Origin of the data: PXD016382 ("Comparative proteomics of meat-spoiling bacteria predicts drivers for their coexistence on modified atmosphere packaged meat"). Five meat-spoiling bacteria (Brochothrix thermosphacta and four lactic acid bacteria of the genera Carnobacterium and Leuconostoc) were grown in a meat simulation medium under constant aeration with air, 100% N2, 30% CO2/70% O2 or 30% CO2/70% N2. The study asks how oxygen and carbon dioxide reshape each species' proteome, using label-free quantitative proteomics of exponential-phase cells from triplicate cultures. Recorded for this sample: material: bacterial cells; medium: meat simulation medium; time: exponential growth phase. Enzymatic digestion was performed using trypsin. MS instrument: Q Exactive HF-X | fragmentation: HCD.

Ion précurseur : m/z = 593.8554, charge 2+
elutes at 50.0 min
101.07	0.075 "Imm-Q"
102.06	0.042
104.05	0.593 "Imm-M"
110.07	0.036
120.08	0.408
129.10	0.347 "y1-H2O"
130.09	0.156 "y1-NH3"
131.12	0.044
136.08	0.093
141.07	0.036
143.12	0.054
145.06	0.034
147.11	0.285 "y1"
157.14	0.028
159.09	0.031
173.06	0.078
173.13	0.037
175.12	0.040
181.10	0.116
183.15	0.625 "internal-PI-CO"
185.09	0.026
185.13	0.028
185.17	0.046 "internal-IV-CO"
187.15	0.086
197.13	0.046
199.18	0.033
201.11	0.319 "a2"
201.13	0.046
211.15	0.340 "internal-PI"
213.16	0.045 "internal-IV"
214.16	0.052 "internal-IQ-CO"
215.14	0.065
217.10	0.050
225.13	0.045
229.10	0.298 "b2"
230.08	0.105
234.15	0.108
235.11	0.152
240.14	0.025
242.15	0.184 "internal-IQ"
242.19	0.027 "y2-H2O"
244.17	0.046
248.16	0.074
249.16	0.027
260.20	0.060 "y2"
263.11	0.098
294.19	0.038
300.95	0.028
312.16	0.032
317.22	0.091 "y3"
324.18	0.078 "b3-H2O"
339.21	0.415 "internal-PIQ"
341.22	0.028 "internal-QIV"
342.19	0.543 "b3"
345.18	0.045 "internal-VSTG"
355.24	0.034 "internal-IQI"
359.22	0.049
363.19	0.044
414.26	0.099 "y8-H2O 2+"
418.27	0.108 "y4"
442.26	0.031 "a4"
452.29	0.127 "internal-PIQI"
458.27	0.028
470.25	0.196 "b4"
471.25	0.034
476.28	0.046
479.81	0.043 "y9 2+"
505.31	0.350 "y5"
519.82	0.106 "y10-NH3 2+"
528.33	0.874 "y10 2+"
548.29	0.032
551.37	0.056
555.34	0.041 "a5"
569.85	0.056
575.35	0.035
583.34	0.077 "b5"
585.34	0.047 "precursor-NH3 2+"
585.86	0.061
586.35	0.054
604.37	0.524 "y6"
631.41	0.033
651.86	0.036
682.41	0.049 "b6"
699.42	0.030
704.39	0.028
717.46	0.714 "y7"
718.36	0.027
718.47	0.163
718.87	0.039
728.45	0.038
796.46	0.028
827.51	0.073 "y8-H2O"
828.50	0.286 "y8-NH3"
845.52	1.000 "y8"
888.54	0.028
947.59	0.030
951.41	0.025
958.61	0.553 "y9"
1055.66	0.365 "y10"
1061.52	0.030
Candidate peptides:
- MPIQIVSTGLK: firm, 99%
Mods: none | Molecular formula: C53H95N13O15S | Calculated monoisotopic mass: 1185.6791 Da | Precursor mass error: +14.4 ppm | Backbone bonds with an ion: 10 of 10 | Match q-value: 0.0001 | Residues whose order the peaks leave open: none